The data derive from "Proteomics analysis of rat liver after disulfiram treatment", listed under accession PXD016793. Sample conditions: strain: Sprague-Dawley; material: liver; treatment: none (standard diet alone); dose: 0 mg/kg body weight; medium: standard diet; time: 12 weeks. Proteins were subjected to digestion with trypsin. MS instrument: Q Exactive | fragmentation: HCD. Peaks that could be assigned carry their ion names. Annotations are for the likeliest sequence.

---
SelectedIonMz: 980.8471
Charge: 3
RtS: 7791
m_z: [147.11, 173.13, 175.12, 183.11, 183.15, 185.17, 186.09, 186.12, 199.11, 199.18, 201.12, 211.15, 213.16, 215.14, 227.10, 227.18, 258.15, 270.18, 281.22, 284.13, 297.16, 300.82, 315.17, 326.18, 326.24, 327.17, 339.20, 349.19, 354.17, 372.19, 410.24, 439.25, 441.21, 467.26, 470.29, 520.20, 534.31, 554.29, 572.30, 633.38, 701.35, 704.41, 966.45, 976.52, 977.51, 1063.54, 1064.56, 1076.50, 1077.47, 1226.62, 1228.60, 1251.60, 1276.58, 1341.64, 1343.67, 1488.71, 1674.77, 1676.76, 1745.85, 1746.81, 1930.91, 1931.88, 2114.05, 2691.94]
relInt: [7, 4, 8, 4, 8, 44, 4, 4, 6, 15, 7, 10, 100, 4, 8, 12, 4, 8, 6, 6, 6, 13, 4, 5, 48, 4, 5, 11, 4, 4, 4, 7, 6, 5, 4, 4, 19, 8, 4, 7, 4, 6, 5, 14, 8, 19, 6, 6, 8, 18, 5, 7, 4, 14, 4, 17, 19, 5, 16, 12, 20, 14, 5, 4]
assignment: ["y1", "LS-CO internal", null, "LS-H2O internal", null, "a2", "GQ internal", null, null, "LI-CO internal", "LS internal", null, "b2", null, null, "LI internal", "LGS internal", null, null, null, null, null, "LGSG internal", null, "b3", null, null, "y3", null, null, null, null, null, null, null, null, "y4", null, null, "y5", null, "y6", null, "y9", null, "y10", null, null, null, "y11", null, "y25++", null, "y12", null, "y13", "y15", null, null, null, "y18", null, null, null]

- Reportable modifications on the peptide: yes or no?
  Yes, list carbamidomethylation on K26.

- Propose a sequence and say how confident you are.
  VLILGSGGLSIGQAGEFDYSGSQAVK(+57.02)AMK, probability 90%